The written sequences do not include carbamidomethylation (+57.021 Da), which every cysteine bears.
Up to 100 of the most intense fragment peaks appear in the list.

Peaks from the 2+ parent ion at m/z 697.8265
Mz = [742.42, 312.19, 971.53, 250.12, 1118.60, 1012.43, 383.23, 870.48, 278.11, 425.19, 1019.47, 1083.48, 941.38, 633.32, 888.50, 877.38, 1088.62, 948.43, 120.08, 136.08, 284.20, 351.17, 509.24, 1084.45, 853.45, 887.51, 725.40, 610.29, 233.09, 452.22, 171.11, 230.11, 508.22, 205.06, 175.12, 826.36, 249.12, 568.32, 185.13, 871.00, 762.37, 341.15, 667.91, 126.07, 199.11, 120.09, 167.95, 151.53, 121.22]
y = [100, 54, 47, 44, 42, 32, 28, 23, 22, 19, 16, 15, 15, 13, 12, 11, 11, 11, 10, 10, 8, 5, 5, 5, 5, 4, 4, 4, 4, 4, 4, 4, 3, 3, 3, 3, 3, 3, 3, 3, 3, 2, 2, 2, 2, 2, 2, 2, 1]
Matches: {"[Formyl]-GILAADESTGTM[Oxidation]GK": "85%"}
Modified residues: formylation on the N-terminus and oxidation on M12
Calculated mass: 1393.6395 Da
Precursor error: -0.8 ppm
Explained intensity: 35%
Backbone bonds with an ion: 9 of 13
Explained peaks:
171.11  a2
199.11  b2
284.20  a3
312.19  b3
351.17  y3
383.23  b4
452.22  y4
509.24  y5
610.29  y6
633.32  y7-CH4SO
826.36  y8
941.38  y9
948.43  y10-CH4SO
1012.43  y10
1019.47  y11-CH4SO
1083.48  y11

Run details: Species in the dataset: Spodoptera frugiperda and Trichoplusia ni. Experimental condition: strain: High Five; material: cells; extract: tryptic peptides, high pH reversed-phase prefractionated; method: MaxQuant Andromeda peak list, HCD FTMS. Protein cleavage by trypsin. These are deconvoluted peaks, so an ion of higher charge, the precursor included, can appear at its 1+ m/z.